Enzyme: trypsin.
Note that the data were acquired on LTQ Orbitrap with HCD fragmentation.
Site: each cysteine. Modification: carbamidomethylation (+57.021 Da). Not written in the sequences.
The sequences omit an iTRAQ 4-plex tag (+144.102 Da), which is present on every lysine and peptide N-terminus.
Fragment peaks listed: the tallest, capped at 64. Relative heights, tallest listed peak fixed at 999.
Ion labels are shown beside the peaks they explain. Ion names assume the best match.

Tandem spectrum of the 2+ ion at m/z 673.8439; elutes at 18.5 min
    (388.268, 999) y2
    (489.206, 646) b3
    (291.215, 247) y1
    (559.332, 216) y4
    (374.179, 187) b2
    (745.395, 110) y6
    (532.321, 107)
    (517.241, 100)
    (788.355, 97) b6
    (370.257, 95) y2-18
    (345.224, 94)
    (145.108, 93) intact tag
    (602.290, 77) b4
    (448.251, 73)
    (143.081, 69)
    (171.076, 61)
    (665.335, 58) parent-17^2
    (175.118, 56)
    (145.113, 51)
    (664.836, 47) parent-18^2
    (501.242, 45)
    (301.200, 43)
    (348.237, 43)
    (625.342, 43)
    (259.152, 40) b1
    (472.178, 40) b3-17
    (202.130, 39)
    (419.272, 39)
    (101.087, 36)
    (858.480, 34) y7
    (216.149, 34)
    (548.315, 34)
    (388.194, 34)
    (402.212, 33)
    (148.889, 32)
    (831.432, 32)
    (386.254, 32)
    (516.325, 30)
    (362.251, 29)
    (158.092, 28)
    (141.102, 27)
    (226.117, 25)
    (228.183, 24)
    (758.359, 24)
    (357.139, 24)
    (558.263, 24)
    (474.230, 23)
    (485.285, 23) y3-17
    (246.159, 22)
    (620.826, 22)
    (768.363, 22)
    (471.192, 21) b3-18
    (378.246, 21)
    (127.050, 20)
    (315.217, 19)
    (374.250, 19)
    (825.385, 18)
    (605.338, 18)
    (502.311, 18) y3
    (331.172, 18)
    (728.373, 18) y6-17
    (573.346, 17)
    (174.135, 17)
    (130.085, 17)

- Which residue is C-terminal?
  Lysine (K).

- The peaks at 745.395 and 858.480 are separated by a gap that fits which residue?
  That is a gap of 113.085, so it matches leucine or isoleucine (L/I) (residue mass 113.084).

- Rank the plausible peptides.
  NDDIADGNPK
P(correct): 0.99

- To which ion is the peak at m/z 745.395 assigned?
  The m/z 745.395 peak is y6, meaning the last 6 residues (ADGNPK), charge 1+.